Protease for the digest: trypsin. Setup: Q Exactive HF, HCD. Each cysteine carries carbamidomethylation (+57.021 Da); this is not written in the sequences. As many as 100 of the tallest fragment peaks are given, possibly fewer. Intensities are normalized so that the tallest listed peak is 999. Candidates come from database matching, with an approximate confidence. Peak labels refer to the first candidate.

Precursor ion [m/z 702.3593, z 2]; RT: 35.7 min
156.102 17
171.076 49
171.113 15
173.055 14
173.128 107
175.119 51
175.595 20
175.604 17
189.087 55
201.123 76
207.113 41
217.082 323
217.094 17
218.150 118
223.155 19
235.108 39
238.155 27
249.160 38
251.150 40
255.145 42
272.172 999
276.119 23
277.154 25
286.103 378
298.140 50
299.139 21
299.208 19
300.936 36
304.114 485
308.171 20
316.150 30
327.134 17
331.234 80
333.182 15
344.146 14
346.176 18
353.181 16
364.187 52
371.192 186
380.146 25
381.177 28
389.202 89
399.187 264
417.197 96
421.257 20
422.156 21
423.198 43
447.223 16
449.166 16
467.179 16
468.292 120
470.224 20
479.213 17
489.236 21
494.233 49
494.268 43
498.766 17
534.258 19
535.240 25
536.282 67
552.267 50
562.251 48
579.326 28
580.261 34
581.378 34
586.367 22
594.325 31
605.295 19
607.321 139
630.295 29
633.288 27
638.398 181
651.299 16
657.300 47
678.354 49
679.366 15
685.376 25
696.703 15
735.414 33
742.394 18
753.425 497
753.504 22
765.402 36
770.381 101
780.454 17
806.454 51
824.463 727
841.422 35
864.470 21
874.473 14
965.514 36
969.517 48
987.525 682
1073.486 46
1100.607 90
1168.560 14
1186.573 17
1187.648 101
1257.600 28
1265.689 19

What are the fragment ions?
218.150 y2, 331.234 y3, 468.292 y4, 581.378 y5, 638.398 y6, 753.425 y7, 824.463 y8, 987.525 y9, 494.268 y9++, 1100.607 y10, 1187.648 y11, 594.325 y11++, 217.082 b2, 304.114 b3, 417.197 b4, 580.261 b5, 651.299 b6, 1073.486 b10, 1186.573 b11, 1257.600 b12, 201.123 y2-NH3, 286.103 b3-H2O, 399.187 b4-H2O, 562.251 b5-H2O, 633.288 b6-H2O, 1168.560 b11-H2O, 189.087 a2, 276.119 a3, 389.202 a4, 552.267 a5, 171.113 int GL, 173.055 int N(deam)G, 207.113 int YA-CO, 223.155 int LH-CO, 235.108 int YA, 249.160 int LY-CO, 251.150 int LH, 277.154 int LY, 298.140 int DSL-H2O, 308.171 int GLH, 316.150 int DSL, 346.176 int SLY-H2O, 364.187 int SLY, 421.257 int GLHI, 423.198 int N(deam)GLH, 479.213 int DSLY

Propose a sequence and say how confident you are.
TDSLYAN(deam)GLHIAK (99%)

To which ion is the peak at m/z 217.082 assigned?
The peak at m/z 217.082 is b2: the first 2 residues (TD), charge 1+.

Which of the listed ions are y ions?
y2, y3, y4, y5, y6, y7, y8, y9, y10 and y11.

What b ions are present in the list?
b2, b3, b4, b5, b6, b10, b11 and b12.